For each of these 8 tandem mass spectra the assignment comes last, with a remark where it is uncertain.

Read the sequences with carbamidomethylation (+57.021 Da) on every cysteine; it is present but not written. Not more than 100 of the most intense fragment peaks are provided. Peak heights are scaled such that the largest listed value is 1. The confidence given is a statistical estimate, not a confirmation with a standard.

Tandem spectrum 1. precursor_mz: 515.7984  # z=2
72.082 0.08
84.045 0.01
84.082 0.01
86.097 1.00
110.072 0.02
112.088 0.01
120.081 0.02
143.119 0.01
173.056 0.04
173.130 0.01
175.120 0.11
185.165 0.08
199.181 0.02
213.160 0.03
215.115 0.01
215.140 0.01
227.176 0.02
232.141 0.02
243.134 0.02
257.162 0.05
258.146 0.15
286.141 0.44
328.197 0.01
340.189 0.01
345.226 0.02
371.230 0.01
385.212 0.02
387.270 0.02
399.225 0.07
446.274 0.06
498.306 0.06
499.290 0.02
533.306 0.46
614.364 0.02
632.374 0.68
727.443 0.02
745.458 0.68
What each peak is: [(175.12, "y1"), (232.14, "y2"), (345.23, "y3"), (446.27, "y4"), (533.31, "y5"), (632.37, "y6"), (745.46, "y7"), (173.06, "b2"), (286.14, "b3"), (399.23, "b4"), (215.12, "y2-NH3"), (328.20, "y3-NH3"), (614.36, "y6-H2O"), (727.44, "y7-H2O"), (258.15, "a3"), (371.23, "a4"), (185.17, "internal IV-CO"), (199.18, "internal II-CO"), (213.16, "internal IV"), (215.14, "internal TL"), (227.18, "internal II"), (72.08, "immonium V"), (86.10, "immonium L/I"), (112.09, "immonium R-NH3")]
Call: DGIIVSTLGR 0.99
Measured neutral mass: 1029.582 Da

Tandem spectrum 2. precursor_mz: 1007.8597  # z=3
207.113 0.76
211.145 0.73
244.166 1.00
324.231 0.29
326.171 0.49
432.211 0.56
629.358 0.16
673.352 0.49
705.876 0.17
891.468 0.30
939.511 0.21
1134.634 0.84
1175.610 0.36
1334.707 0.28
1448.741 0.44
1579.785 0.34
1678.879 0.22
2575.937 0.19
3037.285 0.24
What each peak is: [(244.17, "y2"), (629.36, "y6"), (1134.63, "y11"), (1334.71, "y13"), (1448.74, "y14"), (1579.79, "y15"), (1678.88, "y16"), (673.35, "b6"), (207.11, "a2"), (211.15, "internal PL"), (326.17, "internal DPL")]
Call: SFDPLIVETLVEVMNAEGPTLHTNAVPK 0.90
Measured neutral mass: 3020.557 Da

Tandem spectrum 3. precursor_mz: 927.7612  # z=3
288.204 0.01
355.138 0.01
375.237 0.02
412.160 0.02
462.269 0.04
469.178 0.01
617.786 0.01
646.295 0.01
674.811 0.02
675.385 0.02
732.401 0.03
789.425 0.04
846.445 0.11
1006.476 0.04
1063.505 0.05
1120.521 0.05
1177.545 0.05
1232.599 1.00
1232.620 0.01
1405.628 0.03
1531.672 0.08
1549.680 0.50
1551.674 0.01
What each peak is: [(617.79, "y10++"), (674.81, "y11++")]
Call: LDFSDVEAQWELNFSDYFAEDLK 0.25; alternatively [Acetyl]-SNAGASLATCYGPVSAHM[Oxidation]M[Oxidation]AKAENIR 0.20; alternatively something else 0.55
More than one sequence is compatible with the scan.
Measured neutral mass: 2780.262 Da

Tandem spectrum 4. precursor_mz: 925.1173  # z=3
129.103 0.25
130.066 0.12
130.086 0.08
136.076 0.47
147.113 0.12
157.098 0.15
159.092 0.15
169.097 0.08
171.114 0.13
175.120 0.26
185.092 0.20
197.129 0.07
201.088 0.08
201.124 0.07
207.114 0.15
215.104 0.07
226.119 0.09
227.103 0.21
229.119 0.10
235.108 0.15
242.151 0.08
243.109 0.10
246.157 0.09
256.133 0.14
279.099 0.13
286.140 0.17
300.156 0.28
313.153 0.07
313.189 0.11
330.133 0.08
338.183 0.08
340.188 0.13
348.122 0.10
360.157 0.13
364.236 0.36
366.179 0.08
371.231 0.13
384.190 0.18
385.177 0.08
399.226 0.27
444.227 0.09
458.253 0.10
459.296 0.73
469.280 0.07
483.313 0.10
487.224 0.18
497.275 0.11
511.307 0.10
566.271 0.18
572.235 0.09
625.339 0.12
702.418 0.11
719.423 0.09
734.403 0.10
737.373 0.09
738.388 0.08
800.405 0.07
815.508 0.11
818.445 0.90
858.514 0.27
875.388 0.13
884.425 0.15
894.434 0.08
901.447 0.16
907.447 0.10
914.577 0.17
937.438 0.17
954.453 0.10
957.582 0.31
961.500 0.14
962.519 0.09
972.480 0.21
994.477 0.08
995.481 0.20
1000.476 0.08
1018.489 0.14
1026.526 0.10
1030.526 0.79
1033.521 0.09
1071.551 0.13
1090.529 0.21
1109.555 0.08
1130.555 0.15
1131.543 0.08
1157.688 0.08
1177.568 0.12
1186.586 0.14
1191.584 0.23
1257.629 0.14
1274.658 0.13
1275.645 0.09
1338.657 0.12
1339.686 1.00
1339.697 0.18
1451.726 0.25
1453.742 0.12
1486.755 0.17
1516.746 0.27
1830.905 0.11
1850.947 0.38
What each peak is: [(147.11, "y1"), (459.30, "y4"), (818.45, "y7"), (1030.53, "y9"), (1177.57, "y10"), (1516.75, "y13"), (185.09, "b2"), (256.13, "b3"), (313.15, "b4"), (384.19, "b5"), (497.28, "b6"), (625.34, "b7"), (901.45, "b9"), (972.48, "b10"), (1071.55, "b11"), (1186.59, "b12"), (1257.63, "b13"), (129.10, "y1-H2O"), (130.09, "y1-NH3"), (366.18, "b5-H2O"), (884.43, "b9-NH3"), (157.10, "a2"), (469.28, "a6"), (226.12, "internal PAG"), (242.15, "internal GAI"), (286.14, "internal AVD"), (300.16, "internal EAV"), (313.19, "internal AIQ"), (340.19, "internal PEI"), (360.16, "internal DPF"), (487.22, "internal PEIM[Oxidation]"), (572.24, "internal PDPFD")]
Call: SPAGAIQFEAVDAPEIM[Oxidation]PDPFDPSKK 0.98
Measured neutral mass: 2772.330 Da

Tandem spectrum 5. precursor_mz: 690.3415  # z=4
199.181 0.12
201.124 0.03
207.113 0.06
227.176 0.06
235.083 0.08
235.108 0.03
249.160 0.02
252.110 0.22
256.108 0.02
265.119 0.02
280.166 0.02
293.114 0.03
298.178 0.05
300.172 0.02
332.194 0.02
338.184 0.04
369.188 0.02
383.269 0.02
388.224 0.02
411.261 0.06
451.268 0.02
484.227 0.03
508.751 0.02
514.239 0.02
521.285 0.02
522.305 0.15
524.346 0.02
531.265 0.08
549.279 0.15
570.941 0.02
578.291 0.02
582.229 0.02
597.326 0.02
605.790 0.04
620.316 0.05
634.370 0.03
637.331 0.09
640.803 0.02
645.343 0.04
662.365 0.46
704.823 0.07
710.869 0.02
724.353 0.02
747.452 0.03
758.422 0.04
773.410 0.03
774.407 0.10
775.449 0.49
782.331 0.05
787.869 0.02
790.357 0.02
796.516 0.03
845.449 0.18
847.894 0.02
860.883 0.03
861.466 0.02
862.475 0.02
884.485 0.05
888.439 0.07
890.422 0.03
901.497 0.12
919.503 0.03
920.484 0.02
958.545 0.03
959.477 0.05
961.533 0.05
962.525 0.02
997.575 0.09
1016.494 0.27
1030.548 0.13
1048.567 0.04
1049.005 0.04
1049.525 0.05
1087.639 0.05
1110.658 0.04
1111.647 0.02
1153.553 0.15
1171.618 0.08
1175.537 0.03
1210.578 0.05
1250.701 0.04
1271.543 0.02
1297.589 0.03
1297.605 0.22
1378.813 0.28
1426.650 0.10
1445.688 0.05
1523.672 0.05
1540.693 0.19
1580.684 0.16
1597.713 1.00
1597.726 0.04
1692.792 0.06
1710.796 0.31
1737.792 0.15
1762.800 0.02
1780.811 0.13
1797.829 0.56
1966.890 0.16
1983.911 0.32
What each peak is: [(338.18, "y2"), (451.27, "y3"), (522.31, "y4"), (637.33, "y5"), (888.44, "y7"), (959.48, "y8"), (1016.49, "y9"), (508.75, "y9++"), (1153.55, "y10"), (1210.58, "y11"), (605.79, "y11++"), (1297.61, "y12"), (1426.65, "y13"), (1540.69, "y14"), (514.24, "y14+++"), (1597.71, "y15"), (1710.80, "y16"), (570.94, "y16+++"), (1797.83, "y17"), (1983.91, "y18"), (1049.01, "y19++"), (252.11, "b2"), (549.28, "b5"), (662.37, "b6"), (775.45, "b7"), (388.22, "b7++"), (961.53, "b8"), (1048.57, "b9"), (704.82, "y13-H2O++"), (1523.67, "y14-NH3"), (1580.68, "y15-NH3"), (790.36, "y15-H2O++"), (1692.79, "y16-H2O"), (1780.81, "y17-NH3"), (890.42, "y17-H2O++"), (1966.89, "y18-NH3"), (235.08, "b2-NH3"), (531.27, "b5-H2O"), (645.34, "b6-NH3"), (758.42, "b7-NH3"), (1030.55, "b9-H2O"), (521.29, "a5"), (634.37, "a6"), (747.45, "a7"), (199.18, "internal II-CO"), (201.12, "internal SI"), (227.18, "internal II"), (280.17, "internal PSI-H2O"), (298.18, "internal PSI"), (300.17, "internal IW"), (411.26, "internal PSII"), (524.35, "internal PSIII")]
Call: NHPSIIIWSLGNESGHGANHDALYR 0.99
Measured neutral mass: 2757.337 Da

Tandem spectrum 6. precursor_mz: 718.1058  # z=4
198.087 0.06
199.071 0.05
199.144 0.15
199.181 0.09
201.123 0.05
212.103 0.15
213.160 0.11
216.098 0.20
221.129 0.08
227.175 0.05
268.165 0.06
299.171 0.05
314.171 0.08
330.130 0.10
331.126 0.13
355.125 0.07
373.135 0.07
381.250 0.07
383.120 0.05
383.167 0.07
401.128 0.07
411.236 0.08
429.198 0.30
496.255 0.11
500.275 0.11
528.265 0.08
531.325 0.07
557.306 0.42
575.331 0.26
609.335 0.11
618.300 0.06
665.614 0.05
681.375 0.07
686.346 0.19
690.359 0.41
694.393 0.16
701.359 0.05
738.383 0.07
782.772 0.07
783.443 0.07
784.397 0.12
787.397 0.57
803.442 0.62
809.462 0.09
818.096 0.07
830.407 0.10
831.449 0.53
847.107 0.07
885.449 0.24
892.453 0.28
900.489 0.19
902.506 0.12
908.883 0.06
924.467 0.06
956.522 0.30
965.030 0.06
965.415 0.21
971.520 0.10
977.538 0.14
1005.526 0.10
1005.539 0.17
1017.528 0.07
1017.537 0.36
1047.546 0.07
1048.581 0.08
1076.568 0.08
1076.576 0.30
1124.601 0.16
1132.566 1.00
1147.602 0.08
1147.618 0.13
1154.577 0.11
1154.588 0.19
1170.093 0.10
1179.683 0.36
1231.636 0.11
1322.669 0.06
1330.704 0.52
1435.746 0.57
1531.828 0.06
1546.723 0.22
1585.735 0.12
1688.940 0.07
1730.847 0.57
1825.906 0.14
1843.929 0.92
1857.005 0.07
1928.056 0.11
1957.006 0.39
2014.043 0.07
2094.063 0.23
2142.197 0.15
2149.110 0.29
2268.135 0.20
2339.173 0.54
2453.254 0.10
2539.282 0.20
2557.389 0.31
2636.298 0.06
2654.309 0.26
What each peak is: [(531.33, "y5"), (694.39, "y6"), (831.45, "y7"), (1017.53, "y8"), (1154.59, "y9"), (1546.72, "y12"), (830.41, "y13++"), (1730.85, "y14"), (1843.93, "y15"), (1957.01, "y16"), (2094.06, "y17"), (1047.55, "y17++"), (2268.14, "y19"), (2339.17, "y20"), (1170.09, "y20++"), (818.10, "y21+++"), (2539.28, "y22"), (847.11, "y22+++"), (2654.31, "y23"), (885.45, "y23+++"), (216.10, "b2"), (331.13, "b3"), (618.30, "b17+++"), (1825.91, "y15-H2O"), (2636.30, "y23-H2O"), (198.09, "b2-H2O"), (199.07, "b2-NH3"), (401.13, "b4-NH3"), (299.17, "internal ALN"), (383.17, "internal ASSH")]
Call: TNDSIASSHILALNYDHWHYSVVAR 0.99
Measured neutral mass: 2868.394 Da

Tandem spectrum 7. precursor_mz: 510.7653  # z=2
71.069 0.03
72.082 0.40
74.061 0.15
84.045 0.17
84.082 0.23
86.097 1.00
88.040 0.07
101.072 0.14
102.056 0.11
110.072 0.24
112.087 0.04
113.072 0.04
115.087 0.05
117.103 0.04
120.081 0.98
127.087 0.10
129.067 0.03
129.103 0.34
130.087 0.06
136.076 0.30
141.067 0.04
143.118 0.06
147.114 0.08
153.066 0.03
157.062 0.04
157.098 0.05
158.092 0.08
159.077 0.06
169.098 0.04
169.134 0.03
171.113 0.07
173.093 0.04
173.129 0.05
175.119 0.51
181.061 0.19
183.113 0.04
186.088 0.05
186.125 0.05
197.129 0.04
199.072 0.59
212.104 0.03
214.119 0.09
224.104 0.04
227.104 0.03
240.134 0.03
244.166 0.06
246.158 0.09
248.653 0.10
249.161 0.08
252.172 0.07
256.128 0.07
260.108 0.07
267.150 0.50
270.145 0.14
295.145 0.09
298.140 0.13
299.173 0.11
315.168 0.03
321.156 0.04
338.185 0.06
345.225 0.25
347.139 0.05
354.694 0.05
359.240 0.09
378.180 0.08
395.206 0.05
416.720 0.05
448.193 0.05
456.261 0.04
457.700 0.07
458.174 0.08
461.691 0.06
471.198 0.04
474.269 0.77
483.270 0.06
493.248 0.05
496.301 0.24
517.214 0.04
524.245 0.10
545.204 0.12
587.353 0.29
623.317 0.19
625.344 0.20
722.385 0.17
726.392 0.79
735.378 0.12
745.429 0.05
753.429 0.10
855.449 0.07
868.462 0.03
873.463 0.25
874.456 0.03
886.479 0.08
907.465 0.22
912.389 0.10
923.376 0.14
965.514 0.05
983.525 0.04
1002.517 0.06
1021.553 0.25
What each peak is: [(175.12, "y1"), (246.16, "y2"), (359.24, "y3"), (496.30, "y4"), (248.65, "y4++"), (625.34, "y5"), (726.39, "y6"), (873.46, "y7"), (295.15, "b2"), (158.09, "y1-NH3"), (354.69, "y6-H2O++"), (855.45, "y7-H2O"), (378.18, "b3-H2O"), (267.15, "a2"), (74.06, "immonium T"), (84.05, "immonium E-H2O"), (86.10, "immonium L/I"), (102.06, "immonium E"), (110.07, "immonium H"), (112.09, "immonium R-NH3"), (120.08, "immonium F")]
Call: FFTEHIAR 0.99
Measured neutral mass: 1019.516 Da

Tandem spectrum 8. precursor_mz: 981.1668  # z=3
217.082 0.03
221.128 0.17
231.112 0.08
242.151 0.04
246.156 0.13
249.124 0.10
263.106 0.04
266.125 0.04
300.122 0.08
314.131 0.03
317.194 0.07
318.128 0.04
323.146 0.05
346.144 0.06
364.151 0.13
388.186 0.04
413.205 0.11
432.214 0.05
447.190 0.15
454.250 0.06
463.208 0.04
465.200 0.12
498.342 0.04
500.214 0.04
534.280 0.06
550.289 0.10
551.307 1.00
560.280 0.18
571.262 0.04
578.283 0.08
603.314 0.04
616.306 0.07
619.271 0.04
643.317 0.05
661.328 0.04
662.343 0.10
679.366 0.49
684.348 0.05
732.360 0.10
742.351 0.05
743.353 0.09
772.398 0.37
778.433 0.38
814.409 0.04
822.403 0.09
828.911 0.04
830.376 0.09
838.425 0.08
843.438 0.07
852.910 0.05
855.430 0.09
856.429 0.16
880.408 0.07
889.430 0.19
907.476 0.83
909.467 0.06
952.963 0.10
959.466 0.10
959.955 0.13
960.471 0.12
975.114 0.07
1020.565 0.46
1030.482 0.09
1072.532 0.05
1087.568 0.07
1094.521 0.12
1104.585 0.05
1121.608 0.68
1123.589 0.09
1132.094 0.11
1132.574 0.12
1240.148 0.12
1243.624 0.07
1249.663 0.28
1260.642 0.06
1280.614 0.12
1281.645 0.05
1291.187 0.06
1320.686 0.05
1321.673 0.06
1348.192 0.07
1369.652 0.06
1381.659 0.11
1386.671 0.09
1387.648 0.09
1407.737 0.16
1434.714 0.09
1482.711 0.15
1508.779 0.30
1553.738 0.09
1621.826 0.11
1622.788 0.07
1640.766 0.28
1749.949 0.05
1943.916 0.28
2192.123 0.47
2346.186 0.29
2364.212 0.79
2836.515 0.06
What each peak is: [(246.16, "y2"), (317.19, "y3"), (454.25, "y4"), (551.31, "y5"), (679.37, "y6"), (778.43, "y7"), (907.48, "y8"), (1020.57, "y9"), (1121.61, "y10"), (1249.66, "y11"), (1320.69, "y12"), (1407.74, "y13"), (1508.78, "y14"), (1749.95, "y16"), (2192.12, "y20"), (1132.09, "y21++"), (2364.21, "y22"), (249.12, "b2"), (364.15, "b3"), (465.20, "b4"), (578.28, "b5"), (534.28, "y5-NH3"), (662.34, "y6-NH3"), (1104.59, "y10-NH3"), (1087.57, "y20-H2O++"), (2346.19, "y22-H2O"), (231.11, "b2-H2O"), (346.14, "b3-H2O"), (447.19, "b4-H2O"), (560.28, "b5-H2O"), (661.33, "b6-H2O"), (732.36, "b7-H2O"), (952.96, "b18-NH3++"), (221.13, "a2"), (550.29, "a5"), (217.08, "internal TD"), (242.15, "internal QL"), (266.13, "internal HQ"), (300.12, "internal TDT-H2O"), (318.13, "internal TDT"), (388.19, "internal TSAQ")]
Call: FTDTLTAGFTHQLTSAQTIEVQPHAAR 0.99
Measured neutral mass: 2940.479 Da

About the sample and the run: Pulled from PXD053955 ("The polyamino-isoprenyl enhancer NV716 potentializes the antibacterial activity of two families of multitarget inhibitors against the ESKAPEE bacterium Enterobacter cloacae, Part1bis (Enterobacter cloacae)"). The sample comes from Enterobacter cloacae. Digestion enzyme: trypsin. What were the spectra measured on? Q Exactive Plus. Multiply charged fragments may be listed at their singly charged m/z, since the data were charge-deconvoluted.